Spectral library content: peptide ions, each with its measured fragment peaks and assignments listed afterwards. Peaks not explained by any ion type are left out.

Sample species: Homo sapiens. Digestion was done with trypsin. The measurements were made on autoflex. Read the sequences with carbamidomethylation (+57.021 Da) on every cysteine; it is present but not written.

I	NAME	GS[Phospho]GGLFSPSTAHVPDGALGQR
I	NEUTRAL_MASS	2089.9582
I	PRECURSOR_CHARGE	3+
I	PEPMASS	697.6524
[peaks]
241.094   0.032 [b(4)-H3PO4+]
339.067   0.019 [b(4)+]
354.175   0.178 [b(5)-H3PO4+]
407.213   0.040 [y(8)++]
424.157   0.023 [a(5)+]
452.152   0.012 [b(5)+]
494.237   0.018 [internal PSTAH]
501.244   0.258 [b(6)-H3PO4+]
525.274   0.016 [y(10)++]
541.255   0.096 [b(12)-H3PO4++]
560.795   0.012 [y(11)++]
561.291   0.012 [y(11)++ isotope]
588.275   0.181 [b(7)-H3PO4+]
590.788   0.183 [b(13)-H3PO4++]
593.302   0.058 [internal PSTAHV]
601.339   0.072 [y(6)+]
646.325   0.010 [y(13)-NH3++]
654.836   0.019 [y(13)++]
655.332   0.020 [y(13)++ isotope]
664.998   1.000 [parent-H3PO4+++]
686.243   0.014 [b(7)+]
703.359   0.411 [y(14)++]
716.364   0.017 [y(7)+]
737.866   0.017 [y(15)-H2O++]
746.876   0.389 [y(15)++]
811.408   0.034 [y(16)-H2O++]
813.417   0.450 [y(8)+]
820.411   0.424 [y(16)++]
820.910   0.469 [y(16)++ isotope]
876.949   0.063 [y(17)++]
905.463   0.042 [y(18)++]
912.489   0.059 [y(9)+]
933.975   0.031 [y(19)++]
934.479   0.040 [y(19)++ isotope]
944.442   0.022 [b(11)-H3PO4+]
1049.541   0.030 [y(10)+]
1081.502   0.021 [b(12)-H3PO4+]
1120.578   0.011 [y(11)+]
Conf.: confident

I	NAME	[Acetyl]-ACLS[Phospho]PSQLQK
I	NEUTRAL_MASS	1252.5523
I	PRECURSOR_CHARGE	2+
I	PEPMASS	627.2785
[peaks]
274.085   0.231 [b(2)+]
275.171   0.051 [y(2)+]
281.088   0.072 [internal LS[Phospho]]
385.211   0.176 [y(7)-H3PO4++]
388.255   0.075 [y(3)+]
441.117   0.120 [internal CLS[Phospho]]
441.755   0.046 [y(8)-H3PO4++]
456.185   0.050 [b(4)-H3PO4+]
516.310   0.088 [y(4)+]
521.766   0.212 [y(9)-H3PO4++]
570.756   0.210 [y(9)++]
578.294   0.337 [parent-H3PO4++]
603.346   0.206 [y(5)+]
683.376   0.065 [y(6)-NH3+]
700.396   1.000 [y(6)+]
769.418   0.379 [y(7)-H3PO4+]
849.387   0.191 [y(7)-H2O+]
867.395   0.356 [y(7)+]
882.500   0.436 [y(8)-H3PO4+]
980.477   0.099 [y(8)+]
1042.523   0.074 [y(9)-H3PO4+]
Conf.: confident